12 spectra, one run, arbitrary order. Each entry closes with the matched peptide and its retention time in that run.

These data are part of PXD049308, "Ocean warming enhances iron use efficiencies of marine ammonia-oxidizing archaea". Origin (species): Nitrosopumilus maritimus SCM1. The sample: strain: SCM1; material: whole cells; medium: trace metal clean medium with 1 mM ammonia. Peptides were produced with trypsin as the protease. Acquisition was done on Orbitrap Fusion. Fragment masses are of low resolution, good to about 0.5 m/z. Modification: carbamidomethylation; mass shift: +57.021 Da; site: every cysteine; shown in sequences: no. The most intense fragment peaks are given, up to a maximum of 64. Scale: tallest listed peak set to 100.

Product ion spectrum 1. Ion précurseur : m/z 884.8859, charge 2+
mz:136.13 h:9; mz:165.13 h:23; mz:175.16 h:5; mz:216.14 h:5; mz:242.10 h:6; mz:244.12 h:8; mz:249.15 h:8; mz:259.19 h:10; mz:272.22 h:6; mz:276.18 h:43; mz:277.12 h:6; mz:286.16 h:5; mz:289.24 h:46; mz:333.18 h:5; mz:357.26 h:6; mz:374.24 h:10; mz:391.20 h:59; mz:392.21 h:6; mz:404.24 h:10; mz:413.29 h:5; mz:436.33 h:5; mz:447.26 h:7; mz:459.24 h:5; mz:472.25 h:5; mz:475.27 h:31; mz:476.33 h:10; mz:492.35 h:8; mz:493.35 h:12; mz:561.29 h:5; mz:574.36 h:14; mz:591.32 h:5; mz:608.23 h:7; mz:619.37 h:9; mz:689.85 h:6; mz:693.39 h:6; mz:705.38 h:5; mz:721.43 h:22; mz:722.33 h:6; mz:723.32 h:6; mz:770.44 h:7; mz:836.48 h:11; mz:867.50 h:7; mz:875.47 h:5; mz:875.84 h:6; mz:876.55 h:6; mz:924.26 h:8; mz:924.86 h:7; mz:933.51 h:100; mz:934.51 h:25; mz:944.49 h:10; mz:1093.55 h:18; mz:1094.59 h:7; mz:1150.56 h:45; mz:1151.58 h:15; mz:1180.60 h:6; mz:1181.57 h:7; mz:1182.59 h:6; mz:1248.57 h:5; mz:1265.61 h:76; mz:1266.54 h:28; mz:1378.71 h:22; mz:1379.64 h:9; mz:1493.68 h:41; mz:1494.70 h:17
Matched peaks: y1 +R 175.16, y2 +N 289.24, y3 +D 404.24, y4 +A 475.27, y5 +V 574.36, y6 +F 721.43, y7 +D 836.48, y8 +P 933.51, y9 +C 1093.55, y10 +G 1150.56, y11 +D 1265.61, y12 +L 1378.71, y12++ 689.85, y13 +D 1493.68, b2 +FQ 276.18, b3 +D 391.20, b5 +LD 619.37, y2-NH3 272.22, y11-NH3 1248.57, b2-NH3 259.19, b3-NH3 374.24, a5 591.32, b3 isotope 392.21, y6 isotope 722.33, y8 isotope 934.51, y9 isotope 1094.59, y10 isotope 1151.58, y11 isotope 1266.54, y12 isotope 1379.64, y13 isotope 1494.70
Sequence: FQDLDGCPDFVADNR
Match probability: 99%
Recorded at 24.9 min

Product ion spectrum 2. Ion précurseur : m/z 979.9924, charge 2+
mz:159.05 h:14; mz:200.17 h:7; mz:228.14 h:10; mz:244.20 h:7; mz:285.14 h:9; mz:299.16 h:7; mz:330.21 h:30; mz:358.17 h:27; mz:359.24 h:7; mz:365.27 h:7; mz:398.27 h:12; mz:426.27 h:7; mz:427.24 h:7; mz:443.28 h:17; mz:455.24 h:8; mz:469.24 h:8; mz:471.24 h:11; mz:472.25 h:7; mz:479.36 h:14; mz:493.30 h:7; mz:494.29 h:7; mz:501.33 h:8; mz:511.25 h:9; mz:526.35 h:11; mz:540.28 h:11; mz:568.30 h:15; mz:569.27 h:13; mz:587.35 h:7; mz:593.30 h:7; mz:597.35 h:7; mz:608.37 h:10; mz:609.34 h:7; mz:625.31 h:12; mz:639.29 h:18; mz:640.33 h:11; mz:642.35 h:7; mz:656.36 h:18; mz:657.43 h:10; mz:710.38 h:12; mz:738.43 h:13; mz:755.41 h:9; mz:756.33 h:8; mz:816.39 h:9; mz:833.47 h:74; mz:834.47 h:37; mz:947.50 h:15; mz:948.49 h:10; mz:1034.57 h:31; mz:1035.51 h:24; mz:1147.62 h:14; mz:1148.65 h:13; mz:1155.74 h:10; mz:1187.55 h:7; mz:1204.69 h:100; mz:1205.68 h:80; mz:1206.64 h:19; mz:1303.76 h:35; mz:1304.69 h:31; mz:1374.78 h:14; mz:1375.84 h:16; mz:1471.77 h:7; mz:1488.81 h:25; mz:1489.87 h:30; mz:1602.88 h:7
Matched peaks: y3 +FAK 365.27, y4 +N 479.36, y5 +E 608.37, y8 +PGA 833.47, y9 +N 947.50, y10 +S 1034.57, y11 +L 1147.62, y12 +G 1204.69, y13 +V 1303.76, y14 +A 1374.78, y15 +N 1488.81, b4 358.17, b5 +I 471.24, b7 +NA 656.36, b8 +V 755.41, y2-H2O 200.17, y8-NH3 816.39, y12-NH3 1187.55, y15-NH3 1471.77, b6-NH3 568.30, b7-NH3 639.29, b8-NH3 738.43, a4 330.21, a5 443.28, immonium W 159.05, b4 isotope 359.24, b7 isotope 657.43, y8 isotope 834.47, y9 isotope 948.49, y10 isotope 1035.51, y12 isotope 1205.68, y13 isotope 1304.69
Sequence: GGGWINAVGLSNPGAENFAK
Match probability: 99%
Recorded at 35.8 min

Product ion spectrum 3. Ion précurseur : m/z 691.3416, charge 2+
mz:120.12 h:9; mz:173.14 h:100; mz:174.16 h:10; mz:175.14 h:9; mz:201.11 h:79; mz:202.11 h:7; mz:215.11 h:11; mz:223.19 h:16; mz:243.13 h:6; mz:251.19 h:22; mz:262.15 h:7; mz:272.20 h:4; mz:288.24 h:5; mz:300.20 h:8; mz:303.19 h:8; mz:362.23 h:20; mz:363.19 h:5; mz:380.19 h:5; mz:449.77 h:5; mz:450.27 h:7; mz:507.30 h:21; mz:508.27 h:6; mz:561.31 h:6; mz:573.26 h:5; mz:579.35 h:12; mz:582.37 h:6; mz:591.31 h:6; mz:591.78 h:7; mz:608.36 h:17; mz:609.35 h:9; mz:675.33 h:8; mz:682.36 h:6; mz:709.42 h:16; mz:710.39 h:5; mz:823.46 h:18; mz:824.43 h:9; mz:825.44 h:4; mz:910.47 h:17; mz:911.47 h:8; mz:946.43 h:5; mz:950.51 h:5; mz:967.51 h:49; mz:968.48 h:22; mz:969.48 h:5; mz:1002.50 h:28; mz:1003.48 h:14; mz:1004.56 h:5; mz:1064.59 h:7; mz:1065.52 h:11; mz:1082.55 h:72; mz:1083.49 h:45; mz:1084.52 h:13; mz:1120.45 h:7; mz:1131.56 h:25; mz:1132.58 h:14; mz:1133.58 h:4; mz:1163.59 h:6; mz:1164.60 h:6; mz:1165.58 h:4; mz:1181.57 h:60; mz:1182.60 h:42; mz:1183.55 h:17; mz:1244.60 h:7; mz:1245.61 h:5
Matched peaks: y1 +R 175.14, y2 +Q 303.19, y3 +F 450.27, y4 +G 507.30, y5 +T 608.36, y6 +T 709.42, y7 +N 823.46, y8 +S 910.47, y9 +G 967.51, y10 +D 1082.55, y11 +V 1181.57, b2 +TV 201.11, b3 +V 300.20, y9-NH3 950.51, y10-H2O 1064.59, y10-NH3 1065.52, y11-H2O 1163.59, y11-NH3 1164.60, y11-H2O++ 582.37, a2 173.14, a3 272.20, p-H2O++ 682.36, immonium F 120.12, y4 isotope 508.27, y5 isotope 609.35, y6 isotope 710.39, y7 isotope 824.43, y8 isotope 911.47, y9 isotope 968.48, y10 isotope 1083.49, y11-NH3 isotope 1165.58, y11 isotope 1182.60
Sequence: TVVDGSNTTGFQR
Match probability: 99%
Recorded at 10.1 min

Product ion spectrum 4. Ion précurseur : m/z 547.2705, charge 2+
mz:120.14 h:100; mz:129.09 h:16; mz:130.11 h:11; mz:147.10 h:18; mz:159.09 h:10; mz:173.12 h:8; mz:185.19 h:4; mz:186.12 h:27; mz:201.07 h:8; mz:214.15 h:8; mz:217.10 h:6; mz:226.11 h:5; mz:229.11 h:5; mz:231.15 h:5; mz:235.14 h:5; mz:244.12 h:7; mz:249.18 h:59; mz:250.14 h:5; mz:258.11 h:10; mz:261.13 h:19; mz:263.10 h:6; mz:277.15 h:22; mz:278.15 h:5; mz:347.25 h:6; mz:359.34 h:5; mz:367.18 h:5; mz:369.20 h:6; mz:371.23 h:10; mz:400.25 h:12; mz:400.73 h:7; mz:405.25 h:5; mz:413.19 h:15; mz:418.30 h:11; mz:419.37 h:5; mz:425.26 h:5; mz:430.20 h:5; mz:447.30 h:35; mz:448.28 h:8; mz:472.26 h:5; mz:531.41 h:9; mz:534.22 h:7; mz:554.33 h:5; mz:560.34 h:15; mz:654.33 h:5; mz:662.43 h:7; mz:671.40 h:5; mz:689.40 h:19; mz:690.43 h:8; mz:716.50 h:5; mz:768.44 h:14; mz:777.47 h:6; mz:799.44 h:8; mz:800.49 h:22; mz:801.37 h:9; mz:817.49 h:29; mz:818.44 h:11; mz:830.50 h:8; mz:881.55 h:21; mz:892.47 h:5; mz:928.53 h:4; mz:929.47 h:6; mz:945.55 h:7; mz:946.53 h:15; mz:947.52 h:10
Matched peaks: y1 +K 147.10, y2 +N 261.13, y3 +W 447.30, y4 +I 560.34, y5 +E 689.40, y6 +Q 817.49, y7 +E 946.53, b2 +FE 277.15, b3 +Q 405.25, b4 +E 534.22, y1-H2O 129.09, y2-NH3 244.12, y3-NH3 430.20, y5-H2O 671.40, y6-H2O 799.44, y6-NH3 800.49, y6-H2O++ 400.25, y7-H2O 928.53, a2 249.18, immonium W 159.09, y3 isotope 448.28, y5 isotope 690.43, y6-NH3 isotope 801.37, y6 isotope 818.44
Sequence: FEQEIWNK
Match probability: 99%
Recorded at 19.6 min

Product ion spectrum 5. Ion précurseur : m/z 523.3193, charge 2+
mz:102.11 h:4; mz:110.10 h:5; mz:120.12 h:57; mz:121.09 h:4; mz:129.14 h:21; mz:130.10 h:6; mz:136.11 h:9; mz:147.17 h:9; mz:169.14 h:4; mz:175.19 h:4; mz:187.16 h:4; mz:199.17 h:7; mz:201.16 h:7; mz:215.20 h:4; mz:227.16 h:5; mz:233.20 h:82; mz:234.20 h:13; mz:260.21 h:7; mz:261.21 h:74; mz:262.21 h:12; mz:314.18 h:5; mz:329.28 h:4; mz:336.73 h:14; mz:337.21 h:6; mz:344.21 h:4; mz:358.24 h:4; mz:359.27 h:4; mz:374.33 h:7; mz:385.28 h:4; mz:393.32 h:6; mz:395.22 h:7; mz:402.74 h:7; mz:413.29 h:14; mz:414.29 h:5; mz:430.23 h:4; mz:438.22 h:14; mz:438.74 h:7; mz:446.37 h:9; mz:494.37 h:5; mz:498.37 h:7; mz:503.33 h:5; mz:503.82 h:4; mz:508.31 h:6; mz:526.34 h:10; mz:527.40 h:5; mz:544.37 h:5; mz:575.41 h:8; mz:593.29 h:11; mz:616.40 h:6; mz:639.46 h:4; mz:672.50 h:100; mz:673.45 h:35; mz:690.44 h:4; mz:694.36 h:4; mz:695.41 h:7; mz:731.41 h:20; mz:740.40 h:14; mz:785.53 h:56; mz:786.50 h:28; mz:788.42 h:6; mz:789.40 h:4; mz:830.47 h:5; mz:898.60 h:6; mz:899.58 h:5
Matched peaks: y1 +K 147.17, y2 +I 260.21, y3 +V 359.27, y4 +S 446.37, y5 +E 575.41, y6 +P 672.50, y6++ 336.73, y7 +L 785.53, y7++ 393.32, y8 +L 898.60, b2 +FL 261.21, b3 +L 374.33, b7 786.50, b8 +I 899.58, y1-H2O 129.14, a2 233.20, y6 isotope 673.45
Sequence: FLLPESVIK
Match probability: 99%
Recorded at 34.7 min

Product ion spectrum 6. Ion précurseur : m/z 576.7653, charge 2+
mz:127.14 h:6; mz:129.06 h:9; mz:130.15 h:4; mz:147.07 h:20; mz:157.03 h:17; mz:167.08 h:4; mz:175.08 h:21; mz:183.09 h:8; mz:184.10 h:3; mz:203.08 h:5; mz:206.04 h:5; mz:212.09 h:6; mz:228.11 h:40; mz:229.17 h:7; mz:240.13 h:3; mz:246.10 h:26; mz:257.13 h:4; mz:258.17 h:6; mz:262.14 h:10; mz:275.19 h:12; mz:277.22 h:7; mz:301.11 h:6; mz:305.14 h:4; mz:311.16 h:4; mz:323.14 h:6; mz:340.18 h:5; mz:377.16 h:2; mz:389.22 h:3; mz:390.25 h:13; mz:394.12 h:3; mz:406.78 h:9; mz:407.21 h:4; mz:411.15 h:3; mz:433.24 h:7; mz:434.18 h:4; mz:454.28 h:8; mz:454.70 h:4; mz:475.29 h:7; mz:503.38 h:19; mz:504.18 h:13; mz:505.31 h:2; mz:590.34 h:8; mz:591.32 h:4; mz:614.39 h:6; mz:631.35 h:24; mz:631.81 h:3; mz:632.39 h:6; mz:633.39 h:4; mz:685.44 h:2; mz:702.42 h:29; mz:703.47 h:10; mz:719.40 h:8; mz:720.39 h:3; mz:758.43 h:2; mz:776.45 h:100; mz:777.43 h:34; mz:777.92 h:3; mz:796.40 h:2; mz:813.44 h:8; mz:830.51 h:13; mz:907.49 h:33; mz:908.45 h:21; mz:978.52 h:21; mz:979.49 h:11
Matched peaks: y2 +QK 275.19, y4 +SI 475.29, y5 +D 590.34, y6 +E 719.40, y7 +G 776.45, y8 +M 907.49, y8++ 454.28, y9 +A 978.52, b2 +SS 175.08, b3 +A 246.10, b4 +M 377.16, b5 +G 434.18, y1-H2O 129.06, y2-H2O 257.13, y2-NH3 258.17, y6-NH3 702.42, y7-H2O 758.43, b2-H2O 157.03, b3-H2O 228.11, a2 or y1 147.07, y6-NH3 isotope 703.47, y6 isotope 720.39, y7 isotope 777.43, y8 isotope 908.45, y9 isotope 979.49
Sequence: SSAMGEDSIQK
Match probability: 99%
Recorded at 6.7 min

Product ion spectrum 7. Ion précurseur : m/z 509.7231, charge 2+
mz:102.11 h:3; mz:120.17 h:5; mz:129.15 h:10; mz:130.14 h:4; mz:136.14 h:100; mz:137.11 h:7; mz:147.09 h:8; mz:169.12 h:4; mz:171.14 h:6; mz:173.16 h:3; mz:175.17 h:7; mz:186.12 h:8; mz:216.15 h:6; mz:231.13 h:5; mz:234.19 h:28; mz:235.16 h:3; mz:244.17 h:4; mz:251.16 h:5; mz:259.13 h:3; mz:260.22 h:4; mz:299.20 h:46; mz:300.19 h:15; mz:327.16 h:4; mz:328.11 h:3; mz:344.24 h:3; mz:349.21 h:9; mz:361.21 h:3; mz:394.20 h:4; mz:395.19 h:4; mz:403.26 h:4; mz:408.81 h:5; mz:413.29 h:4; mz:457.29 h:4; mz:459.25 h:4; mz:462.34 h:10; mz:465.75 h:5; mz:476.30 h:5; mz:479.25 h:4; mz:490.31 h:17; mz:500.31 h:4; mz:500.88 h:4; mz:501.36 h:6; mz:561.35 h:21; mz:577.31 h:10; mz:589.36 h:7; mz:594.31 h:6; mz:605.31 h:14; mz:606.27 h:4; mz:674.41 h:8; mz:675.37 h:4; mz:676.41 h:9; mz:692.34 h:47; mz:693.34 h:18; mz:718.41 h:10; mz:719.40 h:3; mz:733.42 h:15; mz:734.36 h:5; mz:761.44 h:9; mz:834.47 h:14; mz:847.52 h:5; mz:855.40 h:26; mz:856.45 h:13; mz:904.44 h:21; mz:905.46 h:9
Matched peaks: y1 +K 147.09, y2 +S 234.19, y3 +D 349.21, y4 +L 462.34, y5 +D 577.31, y6 +D 692.34, y7 +Y 855.40, b2 +YY 327.16, y1-H2O 129.15, y2-H2O 216.15, y6-H2O 674.41, a2 299.20, y6 isotope 693.34, y7 isotope 856.45
Sequence: YYDDLDSK
Match probability: 99%
Recorded at 9.5 min

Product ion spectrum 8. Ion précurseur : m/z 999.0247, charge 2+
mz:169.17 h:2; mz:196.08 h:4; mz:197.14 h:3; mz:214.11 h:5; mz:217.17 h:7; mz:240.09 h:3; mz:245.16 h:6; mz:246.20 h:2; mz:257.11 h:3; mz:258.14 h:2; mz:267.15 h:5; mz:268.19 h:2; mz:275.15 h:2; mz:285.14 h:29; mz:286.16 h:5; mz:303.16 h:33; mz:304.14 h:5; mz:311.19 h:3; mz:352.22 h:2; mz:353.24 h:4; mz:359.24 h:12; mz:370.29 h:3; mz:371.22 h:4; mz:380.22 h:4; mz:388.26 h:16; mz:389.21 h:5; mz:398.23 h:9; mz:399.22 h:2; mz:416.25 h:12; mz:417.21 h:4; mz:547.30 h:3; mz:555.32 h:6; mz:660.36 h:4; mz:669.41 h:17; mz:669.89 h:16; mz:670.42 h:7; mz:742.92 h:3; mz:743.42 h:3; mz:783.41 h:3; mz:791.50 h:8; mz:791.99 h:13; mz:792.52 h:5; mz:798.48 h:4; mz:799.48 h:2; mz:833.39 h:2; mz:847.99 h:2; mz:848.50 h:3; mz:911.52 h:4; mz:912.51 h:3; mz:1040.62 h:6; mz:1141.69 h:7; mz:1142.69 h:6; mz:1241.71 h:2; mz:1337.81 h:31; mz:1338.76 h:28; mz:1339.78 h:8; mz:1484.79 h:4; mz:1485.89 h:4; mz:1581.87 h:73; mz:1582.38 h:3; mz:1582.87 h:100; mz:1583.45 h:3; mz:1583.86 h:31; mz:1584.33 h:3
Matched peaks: y3 +PSR 359.24, y5 +PV 555.32, y6 +N 669.41, y7 +E 798.48, y8 +L 911.52, y9 +E 1040.62, y10 +T 1141.69, y12 +PV 1337.81, y13 +F 1484.79, y13++ 742.92, y14 +P 1581.87, y14++ 791.50, y15++ +I 847.99, b4 303.16, b5 +I 416.25, b7 +PF 660.36, y2-NH3 245.16, b3-H2O 214.11, b4-H2O 285.14, b5-H2O 398.23, a4 275.15, a5 388.26, b5 isotope 417.21, y7 isotope 799.48, y8 isotope 912.51, y10 isotope 1142.69, y12 isotope 1338.76, y13 isotope 1485.89
Sequence: GSSAIPFPVTELENPVPSR
Match probability: 99%
Recorded at 39.4 min

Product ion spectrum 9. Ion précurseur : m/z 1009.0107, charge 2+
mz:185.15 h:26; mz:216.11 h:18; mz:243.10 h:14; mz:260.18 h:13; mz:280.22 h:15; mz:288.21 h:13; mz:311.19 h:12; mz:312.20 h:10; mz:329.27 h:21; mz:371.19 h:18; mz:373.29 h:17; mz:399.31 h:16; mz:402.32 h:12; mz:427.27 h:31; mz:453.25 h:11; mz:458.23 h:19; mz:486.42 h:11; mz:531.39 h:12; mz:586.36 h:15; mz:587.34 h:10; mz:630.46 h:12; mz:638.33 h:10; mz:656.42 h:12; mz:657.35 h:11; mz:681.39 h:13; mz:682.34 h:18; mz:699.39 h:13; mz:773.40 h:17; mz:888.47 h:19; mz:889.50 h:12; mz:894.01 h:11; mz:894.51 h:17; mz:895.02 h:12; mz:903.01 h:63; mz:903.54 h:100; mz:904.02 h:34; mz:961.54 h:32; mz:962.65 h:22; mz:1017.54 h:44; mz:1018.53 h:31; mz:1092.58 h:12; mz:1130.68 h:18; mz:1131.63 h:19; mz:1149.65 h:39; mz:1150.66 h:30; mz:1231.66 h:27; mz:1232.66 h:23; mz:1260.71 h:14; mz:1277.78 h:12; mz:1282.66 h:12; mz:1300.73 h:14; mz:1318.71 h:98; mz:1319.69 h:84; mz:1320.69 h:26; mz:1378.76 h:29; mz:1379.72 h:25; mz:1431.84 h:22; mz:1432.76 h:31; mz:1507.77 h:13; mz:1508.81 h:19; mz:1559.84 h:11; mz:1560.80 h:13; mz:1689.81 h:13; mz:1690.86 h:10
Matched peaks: y2 +LR 288.21, y3 +N 402.32, y4 +E 531.39, y5 +V 630.46, y7 +EE 888.47, y8 +E 1017.54, y9 +I 1130.68, y10 +T 1231.66, y11 +S 1318.71, y12 +I 1431.84, y13 +Q 1559.84, b2 +NT 216.11, b3 +L 329.27, b4 +E 458.23, b5 +Q 586.36, b6 +I 699.39, y11-H2O 1300.73, b3-H2O 311.19, b6-H2O 681.39, b6-NH3 682.34, y7 isotope 889.50, y8 isotope 1018.53, y10 isotope 1232.66, y11 isotope 1319.69, y13 isotope 1560.80
Sequence: NTLEQISTIEEEVENLR
Match probability: 99%
Recorded at 51.4 min

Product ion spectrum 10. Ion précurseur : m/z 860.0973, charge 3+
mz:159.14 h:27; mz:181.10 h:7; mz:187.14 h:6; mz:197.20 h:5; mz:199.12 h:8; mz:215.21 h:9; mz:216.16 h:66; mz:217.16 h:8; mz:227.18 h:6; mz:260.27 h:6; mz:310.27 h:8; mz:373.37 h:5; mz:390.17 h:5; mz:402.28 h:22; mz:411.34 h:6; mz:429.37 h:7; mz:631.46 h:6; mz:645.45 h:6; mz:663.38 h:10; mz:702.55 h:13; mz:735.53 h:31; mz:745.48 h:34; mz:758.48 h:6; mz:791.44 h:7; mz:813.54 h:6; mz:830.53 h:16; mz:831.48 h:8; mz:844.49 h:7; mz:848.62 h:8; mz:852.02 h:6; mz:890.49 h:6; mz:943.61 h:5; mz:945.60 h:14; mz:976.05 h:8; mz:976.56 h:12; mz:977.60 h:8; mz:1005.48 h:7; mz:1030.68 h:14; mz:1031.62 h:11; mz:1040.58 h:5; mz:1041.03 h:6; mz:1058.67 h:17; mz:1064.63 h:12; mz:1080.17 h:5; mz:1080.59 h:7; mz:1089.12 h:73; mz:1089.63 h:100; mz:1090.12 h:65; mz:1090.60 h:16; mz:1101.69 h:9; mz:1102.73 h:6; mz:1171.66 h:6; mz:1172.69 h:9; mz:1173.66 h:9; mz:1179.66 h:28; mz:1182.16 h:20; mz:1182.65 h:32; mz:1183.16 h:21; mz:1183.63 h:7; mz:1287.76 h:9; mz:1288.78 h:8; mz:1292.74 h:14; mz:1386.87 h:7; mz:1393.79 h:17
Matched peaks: y2 +LK 260.27, y3 +L 373.37, y3++ 187.14, y5 +EE 631.46, y6 +A 702.55, y7 +Q 830.53, y8 +I 943.61, y9 +S 1030.68, y10 +A 1101.69, y11 +A 1172.69, y12 +D 1287.76, y13 +V 1386.87, y18++ 976.05, y19++ +E 1040.58, y20++ +P 1089.12, y21++ +W 1182.16, b2 +SQ 216.16, b3 +W 402.28, b6 +PEY 791.44, b9 +SAD 1064.63, y7-NH3 813.54, y20-H2O++ 1080.17, b2-NH3 199.12, immonium W 159.14, y7 isotope 831.48, y9 isotope 1031.62, y10 isotope 1102.73, y11 isotope 1173.66, y12 isotope 1288.78
Sequence: SQWPEYSADKVDAASIQAEELLK
Match probability: 99%
Recorded at 39.2 min

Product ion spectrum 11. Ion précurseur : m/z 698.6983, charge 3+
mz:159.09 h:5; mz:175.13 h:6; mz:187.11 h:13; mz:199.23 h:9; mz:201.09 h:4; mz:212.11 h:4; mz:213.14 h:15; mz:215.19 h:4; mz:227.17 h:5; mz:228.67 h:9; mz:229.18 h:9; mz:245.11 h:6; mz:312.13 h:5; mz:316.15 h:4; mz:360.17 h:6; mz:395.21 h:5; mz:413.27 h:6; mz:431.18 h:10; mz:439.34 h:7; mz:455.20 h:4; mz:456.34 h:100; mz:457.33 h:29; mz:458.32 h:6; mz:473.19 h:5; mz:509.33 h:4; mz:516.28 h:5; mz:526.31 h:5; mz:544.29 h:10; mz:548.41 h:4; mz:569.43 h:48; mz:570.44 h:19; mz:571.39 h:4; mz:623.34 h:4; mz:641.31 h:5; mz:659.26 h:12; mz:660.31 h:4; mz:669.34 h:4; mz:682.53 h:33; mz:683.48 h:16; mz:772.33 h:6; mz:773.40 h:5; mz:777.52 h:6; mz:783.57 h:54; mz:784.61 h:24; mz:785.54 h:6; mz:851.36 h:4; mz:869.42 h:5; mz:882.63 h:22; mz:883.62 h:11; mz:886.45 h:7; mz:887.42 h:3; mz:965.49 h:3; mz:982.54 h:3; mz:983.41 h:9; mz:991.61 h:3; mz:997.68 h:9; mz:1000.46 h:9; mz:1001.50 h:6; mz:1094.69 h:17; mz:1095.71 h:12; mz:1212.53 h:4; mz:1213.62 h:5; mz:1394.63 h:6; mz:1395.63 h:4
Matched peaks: y1 +R 175.13, y4 +PAL 456.34, y4++ 228.67, y5 +I 569.43, y6 +L 682.53, y7 +T 783.57, y8 +V 882.63, y9 +D 997.68, y10 +P 1094.69, b2 +AD 187.11, b3 +E 316.15, b4 +D 431.18, b5 +L 544.29, b6 +D 659.26, b7 +L 772.33, b8 +N 886.45, b9 +N 1000.46, b11 +PD 1212.53, y4-NH3 439.34, b4-H2O 413.27, b5-H2O 526.31, b6-H2O 641.31, b8-NH3 869.42, b9-H2O 982.54, b9-NH3 983.41, b13-H2O 1394.63, a2 159.09, a5 516.28, y4 isotope 457.33, y5 isotope 570.44, b6 isotope 660.31, y6 isotope 683.48, y7 isotope 784.61, y8 isotope 883.62, b8 isotope 887.42, b9 isotope 1001.50, y10 isotope 1095.71
Sequence: ADEDLDLNNPDVTLIPALR
Match probability: 99%
Recorded at 43.1 min

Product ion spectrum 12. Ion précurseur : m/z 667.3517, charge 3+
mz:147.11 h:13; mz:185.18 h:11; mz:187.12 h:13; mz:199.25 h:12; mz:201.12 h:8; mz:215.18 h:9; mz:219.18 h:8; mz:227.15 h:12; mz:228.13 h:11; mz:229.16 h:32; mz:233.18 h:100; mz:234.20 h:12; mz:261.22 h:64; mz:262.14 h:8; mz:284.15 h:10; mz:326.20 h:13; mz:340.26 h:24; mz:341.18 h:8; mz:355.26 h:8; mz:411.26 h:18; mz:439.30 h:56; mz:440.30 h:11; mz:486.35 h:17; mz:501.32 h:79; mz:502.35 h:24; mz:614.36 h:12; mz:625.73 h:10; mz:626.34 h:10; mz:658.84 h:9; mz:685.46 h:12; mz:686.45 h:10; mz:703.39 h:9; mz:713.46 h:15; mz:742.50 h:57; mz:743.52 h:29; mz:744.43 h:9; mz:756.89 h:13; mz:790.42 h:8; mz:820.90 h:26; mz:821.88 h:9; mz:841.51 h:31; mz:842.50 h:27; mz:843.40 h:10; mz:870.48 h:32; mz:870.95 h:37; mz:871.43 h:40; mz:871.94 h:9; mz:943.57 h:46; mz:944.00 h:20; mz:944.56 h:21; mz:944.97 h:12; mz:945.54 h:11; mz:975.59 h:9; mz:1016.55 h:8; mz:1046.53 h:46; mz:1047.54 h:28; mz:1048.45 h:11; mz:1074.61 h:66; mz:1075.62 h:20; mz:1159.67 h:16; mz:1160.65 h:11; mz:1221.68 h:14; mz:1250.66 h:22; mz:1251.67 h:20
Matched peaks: y1 +K 147.11, y5 501.32, y6 +I 614.36, y7 +A 685.46, y8 +G 742.50, y9 +V 841.51, y18++ 944.00, b2 +LT 215.18, b8 975.59, b9 +A 1046.53, b10 +I 1159.67, y2-NH3 201.12, b3-H2O 326.20, a2 187.12, y5 isotope 502.35, y8 isotope 743.52, b9 isotope 1047.54, b10 isotope 1160.65
Sequence: LTESDKDWAIVGAIPADAK
Match probability: 99%
Recorded at 31.1 min